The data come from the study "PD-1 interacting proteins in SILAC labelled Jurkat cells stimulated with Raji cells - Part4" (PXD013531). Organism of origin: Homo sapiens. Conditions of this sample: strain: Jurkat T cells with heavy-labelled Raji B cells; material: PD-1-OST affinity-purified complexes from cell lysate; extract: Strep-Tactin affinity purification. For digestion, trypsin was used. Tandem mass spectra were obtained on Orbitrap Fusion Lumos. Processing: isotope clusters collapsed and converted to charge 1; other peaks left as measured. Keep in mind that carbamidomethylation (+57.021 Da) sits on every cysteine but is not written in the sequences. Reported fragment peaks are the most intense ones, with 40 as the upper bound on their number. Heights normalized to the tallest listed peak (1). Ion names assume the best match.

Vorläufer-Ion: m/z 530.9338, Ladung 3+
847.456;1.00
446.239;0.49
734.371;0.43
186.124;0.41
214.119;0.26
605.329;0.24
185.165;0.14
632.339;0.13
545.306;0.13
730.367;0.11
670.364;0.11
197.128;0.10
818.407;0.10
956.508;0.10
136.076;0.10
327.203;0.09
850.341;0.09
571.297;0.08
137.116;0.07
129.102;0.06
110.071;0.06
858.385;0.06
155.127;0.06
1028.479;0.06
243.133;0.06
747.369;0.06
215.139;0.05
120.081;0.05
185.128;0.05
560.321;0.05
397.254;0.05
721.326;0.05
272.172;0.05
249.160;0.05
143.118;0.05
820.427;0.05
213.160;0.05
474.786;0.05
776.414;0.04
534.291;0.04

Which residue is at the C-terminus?
R, that is, arginine.

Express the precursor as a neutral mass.
That works out to 1589.780 Da: (m/z − 1.00728) × 3.

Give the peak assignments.
185.128	y1
446.239	y4
545.306	y5
632.339	y6
747.369	y7
571.297	b5
670.364	b6
1028.479	b10-H2O
214.119	VGG internal
120.081	imm. F
136.076	imm. Y

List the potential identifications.
DK[+8.0142]YVGVSSDSVGGFR[+10.0083] 99%

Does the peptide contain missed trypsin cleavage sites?
Count: 0.